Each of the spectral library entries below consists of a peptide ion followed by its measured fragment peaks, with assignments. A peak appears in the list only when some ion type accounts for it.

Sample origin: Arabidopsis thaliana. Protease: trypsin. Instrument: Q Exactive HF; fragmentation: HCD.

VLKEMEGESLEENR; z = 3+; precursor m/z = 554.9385
(102.055,17.1) <imm(E)>,
(159.077,3.5) <int(EG-CO)>,
(173.128,27.5) <int(SL-CO)>,
(175.119,14.1) <y1>,
(185.164,37.0) <a2>,
(187.072,4.5) <int(EG)>,
(201.123,6.9) <int(SL)>,
(213.159,12.7) <b2>,
(242.185,3.8) <int(LK)>,
(289.161,20.4) <y2>,
(330.670,4.5) <y5^2+>,
(418.204,36.5) <y3>,
(470.297,5.3) <b4>,
(518.227,4.4) <int(KEME)>,
(529.234,12.2) <y4-H2O>,
(530.222,3.3) <y4-NH3>,
(547.248,100.0) <y4>,
(660.332,32.9) <y5>,
(725.827,12.6) <y12^2+>,
(730.376,4.9) <b6>,
(747.367,38.7) <y6>,
(933.424,4.1) <y8>
Confidence in the match: near certain, 99%